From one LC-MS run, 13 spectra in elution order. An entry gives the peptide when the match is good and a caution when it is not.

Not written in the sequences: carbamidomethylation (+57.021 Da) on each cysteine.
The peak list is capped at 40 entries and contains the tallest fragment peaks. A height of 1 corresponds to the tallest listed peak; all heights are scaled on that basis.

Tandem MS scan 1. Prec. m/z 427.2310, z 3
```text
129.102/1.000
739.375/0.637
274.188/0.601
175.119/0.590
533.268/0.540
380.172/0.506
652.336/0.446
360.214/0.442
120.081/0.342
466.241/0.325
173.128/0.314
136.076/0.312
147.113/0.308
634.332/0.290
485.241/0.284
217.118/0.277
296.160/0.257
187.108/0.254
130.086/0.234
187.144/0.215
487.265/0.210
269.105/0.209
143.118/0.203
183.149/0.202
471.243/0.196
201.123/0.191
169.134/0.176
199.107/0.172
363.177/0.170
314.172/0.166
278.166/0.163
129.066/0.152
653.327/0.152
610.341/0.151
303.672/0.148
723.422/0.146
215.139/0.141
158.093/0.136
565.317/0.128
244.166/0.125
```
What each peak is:
175.119: y1
274.188: y2
533.268: y5
487.265: b4
634.332: b5
158.093: y1-17
120.081: imm(F)
Proposed peptide: KRSDFIGSDVR
Confidence in the match: 0.90
Monoisotopic mass: 1278.6680 Da | Precursor mass error: +2.4 ppm | Precursor neutral mass: 1278.671 Da | Residues whose order the peaks leave open: K1-D4, G7-D9

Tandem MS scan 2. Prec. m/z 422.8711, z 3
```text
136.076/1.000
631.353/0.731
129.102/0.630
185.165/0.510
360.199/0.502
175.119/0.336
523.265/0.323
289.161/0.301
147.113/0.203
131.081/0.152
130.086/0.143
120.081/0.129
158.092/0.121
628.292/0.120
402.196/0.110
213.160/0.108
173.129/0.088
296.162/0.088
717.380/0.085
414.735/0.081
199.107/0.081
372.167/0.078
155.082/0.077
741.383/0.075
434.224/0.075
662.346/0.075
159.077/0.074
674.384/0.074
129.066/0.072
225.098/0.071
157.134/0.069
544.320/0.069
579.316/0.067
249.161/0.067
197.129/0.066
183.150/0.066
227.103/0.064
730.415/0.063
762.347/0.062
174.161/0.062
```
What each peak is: none made
Proposed peptide: none found
Precursor neutral mass: 1265.591 Da

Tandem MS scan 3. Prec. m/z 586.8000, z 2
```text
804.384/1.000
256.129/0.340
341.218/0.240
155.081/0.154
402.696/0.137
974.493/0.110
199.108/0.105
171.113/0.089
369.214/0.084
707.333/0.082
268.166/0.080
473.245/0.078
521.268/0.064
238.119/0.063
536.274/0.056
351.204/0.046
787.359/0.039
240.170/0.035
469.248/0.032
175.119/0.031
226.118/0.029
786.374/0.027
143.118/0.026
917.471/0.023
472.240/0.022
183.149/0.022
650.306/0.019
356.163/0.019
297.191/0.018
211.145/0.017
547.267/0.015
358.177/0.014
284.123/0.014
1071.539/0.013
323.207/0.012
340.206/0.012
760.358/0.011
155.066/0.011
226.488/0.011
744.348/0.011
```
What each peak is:
175.119: y1
521.268: y5
650.306: y6
707.333: y7
804.384: y8
402.696: y8^2+
917.471: y9
974.493: y10
1071.539: y11
536.274: y11^2+
199.108: b2
256.129: b3
369.214: b4
786.374: y8-18
787.359: y8-17
238.119: b3-18
351.204: b4-18
171.113: a2
341.218: a4
155.081: int. PG
183.149: int. LP-28
211.145: int. LP
268.166: int. PGL
284.123: int. PGE
Proposed peptide: TPGLPGEGTTSR
Confidence in the match: 0.99
Monoisotopic mass: 1171.5833 Da | Precursor mass error: +1.8 ppm | Precursor neutral mass: 1171.585 Da | Residues whose order the peaks leave open: G8-S11

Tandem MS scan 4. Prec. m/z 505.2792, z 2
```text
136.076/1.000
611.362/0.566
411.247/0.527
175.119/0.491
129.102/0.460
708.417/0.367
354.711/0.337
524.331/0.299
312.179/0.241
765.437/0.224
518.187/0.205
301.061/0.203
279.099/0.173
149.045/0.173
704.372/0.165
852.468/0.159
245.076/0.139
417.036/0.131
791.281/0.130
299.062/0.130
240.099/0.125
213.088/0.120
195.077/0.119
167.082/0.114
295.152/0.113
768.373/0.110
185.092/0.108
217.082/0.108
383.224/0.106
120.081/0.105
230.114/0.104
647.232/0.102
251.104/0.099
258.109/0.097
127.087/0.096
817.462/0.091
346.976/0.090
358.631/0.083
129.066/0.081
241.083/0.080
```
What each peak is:
175.119: y1
768.373: y6
704.372: y6-64
817.462: y7-64
120.081: imm(F)
Proposed peptide: KLAVFM[+15.9949]ER
Confidence in the match: 0.50
Precursor neutral mass: 1008.544 Da
Looks chimeric with: QEYDESGPSIVHR [z=3] - b2 258.109, y2 312.179, y3 411.247, y4 524.331, y5 611.362, y6 708.417, y7 765.437, y8 852.468

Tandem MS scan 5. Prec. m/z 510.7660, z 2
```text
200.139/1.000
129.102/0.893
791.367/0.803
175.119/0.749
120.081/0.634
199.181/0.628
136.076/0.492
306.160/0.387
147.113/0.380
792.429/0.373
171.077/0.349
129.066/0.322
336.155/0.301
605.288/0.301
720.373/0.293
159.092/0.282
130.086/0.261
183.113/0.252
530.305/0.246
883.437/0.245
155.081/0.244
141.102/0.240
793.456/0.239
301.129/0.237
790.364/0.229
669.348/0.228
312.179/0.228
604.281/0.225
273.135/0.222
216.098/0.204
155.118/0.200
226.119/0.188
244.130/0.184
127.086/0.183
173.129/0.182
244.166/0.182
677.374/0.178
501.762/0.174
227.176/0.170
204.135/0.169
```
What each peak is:
175.119: y1
530.305: y4
677.374: y5
501.762: p-18^2+
120.081: imm(F)
Proposed peptide: QNTFNLQR
Confidence in the match: 0.70
Precursor neutral mass: 1019.517 Da

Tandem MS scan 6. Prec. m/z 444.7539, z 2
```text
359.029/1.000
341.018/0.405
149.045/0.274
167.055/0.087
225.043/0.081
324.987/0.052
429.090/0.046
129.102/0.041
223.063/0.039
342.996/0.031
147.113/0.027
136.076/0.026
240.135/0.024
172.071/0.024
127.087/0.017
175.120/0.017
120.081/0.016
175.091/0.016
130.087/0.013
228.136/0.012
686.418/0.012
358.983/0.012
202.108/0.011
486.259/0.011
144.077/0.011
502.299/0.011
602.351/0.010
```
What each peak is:
147.113: y1
502.299: y6
686.418: y8
129.102: y1-18
130.087: y1-17
175.091: a2
Proposed peptide: AMALIGGGAK
Confidence in the match: 0.65
Precursor neutral mass: 887.493 Da

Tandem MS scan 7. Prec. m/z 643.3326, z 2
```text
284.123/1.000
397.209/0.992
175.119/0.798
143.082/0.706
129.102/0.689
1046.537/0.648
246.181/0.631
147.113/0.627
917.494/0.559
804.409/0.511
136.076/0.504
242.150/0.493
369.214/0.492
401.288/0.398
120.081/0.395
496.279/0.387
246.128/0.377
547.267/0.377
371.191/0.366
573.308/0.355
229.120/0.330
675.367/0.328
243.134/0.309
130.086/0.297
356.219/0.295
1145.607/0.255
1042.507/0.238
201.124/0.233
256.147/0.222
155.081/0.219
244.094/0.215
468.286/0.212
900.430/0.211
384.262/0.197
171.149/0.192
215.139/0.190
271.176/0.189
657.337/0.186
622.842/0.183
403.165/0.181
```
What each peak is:
147.113: y1
657.337: y6
403.165: b3
1042.507: b9
129.102: y1-18
130.086: y1-17
246.128: a2
Proposed peptide: CLELLGQNNPK
Confidence in the match: 0.65
Precursor neutral mass: 1284.651 Da

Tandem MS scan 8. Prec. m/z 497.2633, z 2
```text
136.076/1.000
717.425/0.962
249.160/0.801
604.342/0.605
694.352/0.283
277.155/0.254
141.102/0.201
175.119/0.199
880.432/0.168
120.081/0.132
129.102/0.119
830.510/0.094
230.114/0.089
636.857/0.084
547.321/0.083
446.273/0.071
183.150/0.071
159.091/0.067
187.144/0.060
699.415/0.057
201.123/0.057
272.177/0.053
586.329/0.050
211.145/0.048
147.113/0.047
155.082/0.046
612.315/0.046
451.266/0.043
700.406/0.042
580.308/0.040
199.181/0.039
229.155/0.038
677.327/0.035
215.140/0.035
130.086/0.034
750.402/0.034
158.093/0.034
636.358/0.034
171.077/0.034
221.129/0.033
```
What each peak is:
175.119: y1
451.266: y3
580.308: y4
694.352: y5
880.432: y6
158.093: y1-17
677.327: y5-17
272.177: a2
136.076: imm(Y)
159.091: imm(W)
Proposed peptide: IWNELYR
Confidence in the match: 0.95
Monoisotopic mass: 992.5080 Da | Precursor mass error: +4.1 ppm | Precursor neutral mass: 992.512 Da | Residues whose order the peaks leave open: L5-Y6

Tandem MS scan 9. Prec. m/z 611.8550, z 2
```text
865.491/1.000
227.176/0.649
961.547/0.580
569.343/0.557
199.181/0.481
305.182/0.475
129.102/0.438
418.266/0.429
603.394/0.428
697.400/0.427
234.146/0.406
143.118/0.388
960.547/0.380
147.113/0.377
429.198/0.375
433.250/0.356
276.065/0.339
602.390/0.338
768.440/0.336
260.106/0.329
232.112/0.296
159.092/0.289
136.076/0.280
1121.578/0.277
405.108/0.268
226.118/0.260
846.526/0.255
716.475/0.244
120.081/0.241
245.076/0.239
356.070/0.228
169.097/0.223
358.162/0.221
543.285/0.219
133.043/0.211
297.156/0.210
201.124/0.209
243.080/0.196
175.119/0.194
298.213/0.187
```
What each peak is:
175.119: y1
569.343: y5
697.400: y7
768.440: y8
865.491: y9
433.250: y9^2+
227.176: b2
199.181: a2
226.118: int. PAG
297.156: int. PAGA
Proposed peptide: ILMPAGAPPSIR
Confidence in the match: 0.95
Monoisotopic mass: 1221.6904 Da | Precursor mass error: +4.2 ppm | From protein: O-glycoside alpha-1,2-mannosyltransferase 4 (omh4, A0ABP0D223) | Precursor neutral mass: 1221.695 Da | Residues whose order the peaks leave open: G6-A7, P8-I11

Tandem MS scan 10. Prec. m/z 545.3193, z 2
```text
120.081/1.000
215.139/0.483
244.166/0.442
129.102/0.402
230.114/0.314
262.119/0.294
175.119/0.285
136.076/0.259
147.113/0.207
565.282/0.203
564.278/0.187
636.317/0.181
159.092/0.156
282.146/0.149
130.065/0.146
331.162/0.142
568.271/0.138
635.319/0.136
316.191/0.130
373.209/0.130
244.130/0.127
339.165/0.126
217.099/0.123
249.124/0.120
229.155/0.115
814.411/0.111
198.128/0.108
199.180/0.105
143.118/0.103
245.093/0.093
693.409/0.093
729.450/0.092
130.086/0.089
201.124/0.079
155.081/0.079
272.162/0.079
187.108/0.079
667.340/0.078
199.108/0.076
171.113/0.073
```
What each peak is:
147.113: y1
244.166: y2
729.450: y7
262.119: b2
129.102: y1-18
130.086: y1-17
245.093: b2-17
272.162: int. TAV
373.209: int. VTTA
120.081: imm(F)
Proposed peptide: FNVTTAVIPK
Confidence in the match: 0.80
Precursor neutral mass: 1088.624 Da

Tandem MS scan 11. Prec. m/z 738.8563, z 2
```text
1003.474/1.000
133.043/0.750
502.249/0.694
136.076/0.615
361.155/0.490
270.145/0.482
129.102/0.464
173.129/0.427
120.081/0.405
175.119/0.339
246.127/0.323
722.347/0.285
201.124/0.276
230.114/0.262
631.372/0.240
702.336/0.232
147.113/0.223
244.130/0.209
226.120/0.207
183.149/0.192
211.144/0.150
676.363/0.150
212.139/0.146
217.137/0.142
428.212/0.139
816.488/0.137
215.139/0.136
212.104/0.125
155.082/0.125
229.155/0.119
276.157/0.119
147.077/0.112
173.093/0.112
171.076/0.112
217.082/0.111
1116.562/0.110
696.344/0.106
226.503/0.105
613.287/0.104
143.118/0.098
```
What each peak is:
147.113: y1
276.157: y2
502.249: y4
1003.474: y8
1116.562: y9
201.124: b2
361.155: b3
129.102: y1-18
613.287: y5-17
173.129: a2
120.081: imm(F)
133.043: imm(C(cam))
Proposed peptide: SLCIPFEQPEEK
Confidence in the match: 0.95
Monoisotopic mass: 1475.6966 Da | Precursor mass error: +1.0 ppm | From protein: proline--tRNA ligase (SEUCBS140593_006749, A0ABP0C7F7) | Precursor neutral mass: 1475.698 Da | Residues whose order the peaks leave open: S1-L2, P5-Q8, P9-E10

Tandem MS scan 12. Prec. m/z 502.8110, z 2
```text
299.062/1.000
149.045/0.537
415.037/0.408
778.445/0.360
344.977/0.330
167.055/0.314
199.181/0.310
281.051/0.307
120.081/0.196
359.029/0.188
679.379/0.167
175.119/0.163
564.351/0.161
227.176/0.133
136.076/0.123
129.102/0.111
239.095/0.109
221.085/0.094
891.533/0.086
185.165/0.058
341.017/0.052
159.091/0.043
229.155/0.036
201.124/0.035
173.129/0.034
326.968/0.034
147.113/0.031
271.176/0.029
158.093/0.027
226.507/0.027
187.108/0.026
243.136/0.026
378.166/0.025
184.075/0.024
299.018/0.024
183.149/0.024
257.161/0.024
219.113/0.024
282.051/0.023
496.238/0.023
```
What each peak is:
175.119: y1
564.351: y4
679.379: y5
778.445: y6
891.533: y7
227.176: b2
158.093: y1-17
271.176: y2-17
199.181: a2
378.166: int. VDY
136.076: imm(Y)
Proposed peptide: LLVDYLLR
Confidence in the match: 0.95
Monoisotopic mass: 1003.6066 Da | Precursor mass error: +0.8 ppm | Precursor neutral mass: 1003.607 Da | Residues whose order the peaks leave open: Y5-L7

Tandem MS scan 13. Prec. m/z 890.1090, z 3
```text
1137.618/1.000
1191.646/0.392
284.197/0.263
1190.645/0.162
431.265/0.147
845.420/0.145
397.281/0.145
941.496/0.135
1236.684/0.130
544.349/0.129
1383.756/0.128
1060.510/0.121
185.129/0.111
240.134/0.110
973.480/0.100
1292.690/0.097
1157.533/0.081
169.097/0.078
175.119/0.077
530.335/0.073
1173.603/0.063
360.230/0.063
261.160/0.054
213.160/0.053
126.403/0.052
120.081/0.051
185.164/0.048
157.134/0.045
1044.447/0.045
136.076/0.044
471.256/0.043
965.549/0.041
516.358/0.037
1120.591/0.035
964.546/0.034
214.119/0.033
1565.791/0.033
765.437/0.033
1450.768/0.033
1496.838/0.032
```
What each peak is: none made
Proposed peptide: no confident match
Precursor neutral mass: 2667.305 Da

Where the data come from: Taxon: Sporothrix sp. Protease: trypsin. The measurements used Orbitrap Exploris 480 as the mass spectrometer and HCD for fragmentation.